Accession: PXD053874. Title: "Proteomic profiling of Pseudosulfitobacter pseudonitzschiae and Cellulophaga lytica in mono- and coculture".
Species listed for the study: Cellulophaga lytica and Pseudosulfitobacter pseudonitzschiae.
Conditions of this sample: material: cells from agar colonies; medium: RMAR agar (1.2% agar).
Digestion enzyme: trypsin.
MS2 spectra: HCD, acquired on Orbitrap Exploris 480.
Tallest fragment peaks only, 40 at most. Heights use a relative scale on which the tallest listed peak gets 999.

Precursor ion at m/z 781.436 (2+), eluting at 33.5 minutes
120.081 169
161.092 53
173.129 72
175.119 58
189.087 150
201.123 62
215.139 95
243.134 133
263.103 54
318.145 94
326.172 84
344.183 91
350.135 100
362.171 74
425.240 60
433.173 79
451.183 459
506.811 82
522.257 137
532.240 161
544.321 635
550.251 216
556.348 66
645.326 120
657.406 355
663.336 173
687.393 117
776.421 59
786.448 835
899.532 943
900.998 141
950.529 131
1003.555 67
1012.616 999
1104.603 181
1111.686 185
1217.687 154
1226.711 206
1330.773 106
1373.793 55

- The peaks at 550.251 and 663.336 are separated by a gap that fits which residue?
  Observed difference: 113.085. Matching residue: leucine or isoleucine (L/I). Residue mass: 113.084.

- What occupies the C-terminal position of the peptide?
  Arginine (R).

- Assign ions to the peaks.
  y(9) at 1012.616; y(8) at 899.532; y(7) at 786.448; y(5) at 544.321; b(4) at 451.183; y(6) at 657.406; b(5) at 550.251; y(11) at 1226.711; y(10) at 1111.686; b(6) at 663.336; imm F at 120.081; b(5)-H2O at 532.240; b(2) at 189.087; a(5) at 522.257; IE internal at 243.134; b(6)-H2O at 645.326; y(12)²⁺ at 687.393; SFD internal at 350.135; IE-CO internal at 215.139; b(3)-H2O at 318.145; y(9)²⁺ at 506.811; b(4)-H2O at 433.173; FDV internal at 362.171; y(10)²⁺ at 556.348; b(7) at 776.421; y(1) at 175.119; y(12) at 1373.793; FD internal at 263.103; a(2) at 161.092

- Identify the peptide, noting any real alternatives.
  TSFDVLIEIPKGSR
Est. probability: 99%

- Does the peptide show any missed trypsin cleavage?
  Missed cleavages: 1; C-terminal to K11.

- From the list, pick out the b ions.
  b2, b4, b5, b6 and b7.

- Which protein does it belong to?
  Inorganic pyrophosphatase (ppa, F0RD79, Cellulophaga lytica), residues 7 to 20.